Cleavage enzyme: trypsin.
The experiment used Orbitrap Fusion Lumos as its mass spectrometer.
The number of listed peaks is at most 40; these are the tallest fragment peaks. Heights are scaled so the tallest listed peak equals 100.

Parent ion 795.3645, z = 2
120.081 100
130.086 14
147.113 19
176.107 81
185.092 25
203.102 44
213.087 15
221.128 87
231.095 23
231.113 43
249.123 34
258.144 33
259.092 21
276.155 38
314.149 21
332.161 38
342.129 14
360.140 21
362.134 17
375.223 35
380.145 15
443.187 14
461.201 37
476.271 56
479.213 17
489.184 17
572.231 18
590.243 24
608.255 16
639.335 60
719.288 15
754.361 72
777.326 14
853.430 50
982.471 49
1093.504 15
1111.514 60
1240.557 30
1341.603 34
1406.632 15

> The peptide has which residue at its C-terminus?
The residue is lysine (K).

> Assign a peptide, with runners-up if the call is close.
FTTEEEVDYTVEK - 99%

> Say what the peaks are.
120.081 Imm-F, 130.086 y1-NH3, 147.113 y1, 185.092 int TT-H2O, 203.102 int TT, 221.128 a2, 231.113 b2-H2O, 249.123 b2, 258.144 y2-H2O, 259.092 int EE, 276.155 y2, 332.161 b3-H2O, 342.129 int TEE-H2O, 360.140 int TEE, 362.134 int DYT-H2O, 375.223 y3, 380.145 int DYT, 461.201 b4-H2O, 476.271 y4, 479.213 b4, 489.184 int TEEE, 590.243 b5-H2O, 608.255 b5, 639.335 y5, 719.288 b6-H2O, 754.361 y6, 853.430 y7, 982.471 y8, 1093.504 y9-H2O, 1111.514 y9, 1240.557 y10, 1341.603 y11

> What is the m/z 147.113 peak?
Identity of m/z 147.113: y1 - the last residue (K), charge 1+.

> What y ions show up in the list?
y1, y2, y3, y4, y5, y6, y7, y8, y9, y10 and y11.

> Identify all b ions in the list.
b2, b4 and b5.

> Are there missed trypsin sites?
None were missed.